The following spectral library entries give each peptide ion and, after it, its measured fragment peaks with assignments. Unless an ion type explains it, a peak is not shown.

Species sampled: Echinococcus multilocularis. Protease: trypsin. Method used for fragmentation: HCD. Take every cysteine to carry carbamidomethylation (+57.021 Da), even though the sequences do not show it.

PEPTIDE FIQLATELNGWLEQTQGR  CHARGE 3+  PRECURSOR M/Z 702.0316
159.092 97 imm W
175.120 13 y1
213.086 6 internal TE-H2O
214.154 8 internal IQ-CO
215.139 11 internal EL-CO
216.113 7 internal GW-CO
225.123 4 internal EL-H2O
228.135 5 internal LN
230.115 5 internal QT
231.098 8 internal TE
232.140 25 y2
233.165 52 a2
242.150 20 internal IQ
243.133 8 internal EL
244.109 12 internal GW
261.160 21 b2
313.185 9 internal QLA
343.170 8 y3-NH3
355.234 5 internal IQL
358.148 5 internal NGW
360.199 19 y3
389.218 36 b3
444.219 5 y4-NH3
461.246 35 y4
502.299 8 b4
571.291 8 y5-H2O
572.283 12 y5-NH3
589.304 43 y5
700.337 17 y6-H2O
718.346 100 y6
785.417 8 b7-H2O
803.431 7 b7
813.417 6 y7-H2O
814.410 9 y7-NH3
831.431 96 y7
1017.512 16 y8
1074.532 16 y9
1087.568 11 b10
1171.542 5 y10-NH3
1188.572 9 y10
Confidence: confident, 99%

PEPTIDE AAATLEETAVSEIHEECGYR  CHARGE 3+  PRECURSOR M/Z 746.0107
155.082 9 internal AT-H2O
173.092 39 internal AT
175.119 23 y1
187.144 41 internal TL-CO
197.129 15 internal TL-H2O
214.119 32 b3
215.140 40 internal TL
217.082 8 internal SE
226.118 20 internal AAT-H2O
243.134 25 internal LE
244.129 15 internal AAT
259.092 16 internal EE
284.125 13 internal ETA-H2O
297.155 43 b4-H2O
302.135 10 internal ETA
315.166 29 b4
342.130 21 internal EET-H2O
357.213 9 internal AATL
360.140 11 internal EET
372.175 9 internal LEE
410.242 14 b5-H2O
431.176 11 internal EETA
475.692 26 y7²⁺
532.234 11 y8²⁺
555.236 21 y4
640.270 36 y10²⁺
684.276 36 y5
689.807 21 y11²⁺
725.326 19 y12²⁺
775.848 23 y13²⁺
813.319 58 y6
831.367 9 y14-H2O²⁺
840.374 17 y14²⁺
895.884 13 y15-H2O²⁺
904.887 18 y15²⁺
950.378 100 y7
961.429 8 y16²⁺
1063.464 42 y8
1192.507 23 y9
1279.536 97 y10
1378.604 27 y11
1449.639 14 y12
Confidence: confident, 99%

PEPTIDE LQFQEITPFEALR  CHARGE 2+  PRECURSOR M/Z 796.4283
120.081 96 imm F
175.119 33 y1
187.145 6 internal IT-CO
197.129 7 internal IT-H2O
214.155 8 a2
215.139 8 internal IT
225.123 28 b2-NH3
242.150 100 b2
258.108 10 internal QE
276.135 36 internal QF
359.242 16 y3
387.166 10 internal FQE-H2O
389.218 13 b3
405.176 23 internal FQE
500.252 5 b4-NH3
518.262 5 internal FQEI
715.376 7 y6-NH3
732.404 77 y6
816.426 5 y7-NH3
833.452 78 y7
946.536 62 y8
1075.580 66 y9
1186.609 15 y10-NH3
1203.636 32 y10
1350.707 58 y11
Confidence: confident, 99%

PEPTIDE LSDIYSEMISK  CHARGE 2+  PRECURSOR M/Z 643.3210
104.053 5 imm M
129.102 16 y1-H2O
130.086 4 y1-NH3
136.075 23 imm Y
147.113 10 y1
173.128 54 a2
183.113 18 b2-H2O
201.123 85 b2
203.065 7 internal SD
216.134 8 y2-H2O
217.082 14 internal SE
229.117 9 internal DI
233.093 5 internal YS-H2O
234.144 46 y2
249.159 8 internal IY-CO
251.101 7 internal YS
261.088 6 internal EM
277.156 7 internal IY
288.154 10 a3
298.139 65 b3-H2O
316.150 100 b3
347.229 21 y3
348.122 30 internal SEM
362.134 17 internal YSE-H2O
380.146 24 internal YSE
392.181 7 internal DIY
401.240 22 a4
429.232 5 b4
461.203 14 internal SEMI
478.269 32 y4
479.212 9 internal SDIY
511.186 25 internal YSEM
589.301 5 y5-H2O
607.310 13 y5
694.344 49 y6
839.391 7 y7-H2O
857.407 88 y7
970.485 15 y8
1085.510 25 y9
1172.549 23 y10
Confidence: confident, 99%